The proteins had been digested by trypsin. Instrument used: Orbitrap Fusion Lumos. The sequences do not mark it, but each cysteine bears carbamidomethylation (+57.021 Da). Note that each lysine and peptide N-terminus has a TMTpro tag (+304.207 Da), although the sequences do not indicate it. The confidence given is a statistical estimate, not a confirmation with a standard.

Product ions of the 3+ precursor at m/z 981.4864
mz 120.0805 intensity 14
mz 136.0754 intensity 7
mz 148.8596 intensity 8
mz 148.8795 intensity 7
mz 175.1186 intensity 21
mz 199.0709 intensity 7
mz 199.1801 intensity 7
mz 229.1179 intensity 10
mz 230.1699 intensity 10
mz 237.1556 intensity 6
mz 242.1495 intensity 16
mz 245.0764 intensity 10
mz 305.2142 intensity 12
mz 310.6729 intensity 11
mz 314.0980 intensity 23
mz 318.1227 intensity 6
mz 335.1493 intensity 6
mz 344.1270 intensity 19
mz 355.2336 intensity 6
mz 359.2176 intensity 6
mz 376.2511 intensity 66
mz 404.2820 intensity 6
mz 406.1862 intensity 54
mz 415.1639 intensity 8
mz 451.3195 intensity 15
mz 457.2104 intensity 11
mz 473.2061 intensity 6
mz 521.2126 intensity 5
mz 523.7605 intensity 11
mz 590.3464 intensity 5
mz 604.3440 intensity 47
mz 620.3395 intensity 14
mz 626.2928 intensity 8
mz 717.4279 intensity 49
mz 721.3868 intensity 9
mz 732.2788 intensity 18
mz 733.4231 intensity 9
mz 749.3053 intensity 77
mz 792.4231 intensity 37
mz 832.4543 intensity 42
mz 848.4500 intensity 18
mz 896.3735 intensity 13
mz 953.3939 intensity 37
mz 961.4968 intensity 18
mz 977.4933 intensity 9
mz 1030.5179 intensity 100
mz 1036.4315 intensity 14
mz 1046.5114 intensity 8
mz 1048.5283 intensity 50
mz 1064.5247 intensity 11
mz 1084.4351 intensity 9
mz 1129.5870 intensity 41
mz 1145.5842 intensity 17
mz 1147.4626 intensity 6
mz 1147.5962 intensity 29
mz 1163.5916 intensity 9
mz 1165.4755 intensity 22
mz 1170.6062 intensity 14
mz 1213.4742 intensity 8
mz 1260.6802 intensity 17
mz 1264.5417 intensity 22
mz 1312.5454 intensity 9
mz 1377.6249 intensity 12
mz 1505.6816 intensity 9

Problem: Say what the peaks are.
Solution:
175.12	y_1+ +R
335.15	y_2+ +C
406.19	y_3+ +A
521.21	y_4+ +D
749.31	y_6+ +PM
896.37	y_7+ +F
953.39	y_8+ +G
376.25	b_1+ +A
604.34	b_3+ +PM
717.43	b_4+ +L
832.45	b_5+ +D
961.50	b_6+ +E
1048.53	b_7+ +S
1147.60	b_8+ +V
1260.68	b_9+ +I
318.12	y_2-NH3+
732.28	y_6-NH3+
1036.43	y_9-CH4SO+
1165.48	y_10-CH4SO+
1264.54	y_11-CH4SO+
1377.62	y_12-CH4SO+
1505.68	y_13-CH4SO+
1030.52	b_7-H2O+
1129.59	b_8-H2O+
229.12	int. LD
242.15	int. IQ
245.08	int. DE
344.13	int. PMD
355.23	int. IIQ
415.16	int. PMDA
457.21	int. PMLD
120.08	Imm-F
305.21	tag ion

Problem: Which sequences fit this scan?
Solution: APMLDESVIIQLVEM[Oxidation]GFPMDACR
Conf.: secure, 98%

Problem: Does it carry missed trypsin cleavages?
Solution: No, none.

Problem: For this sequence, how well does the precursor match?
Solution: The deviation from the calculated m/z of 981.4867 is -0.3 ppm.

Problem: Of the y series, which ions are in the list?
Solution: y1, y2, y3, y4, y6, y7 and y8.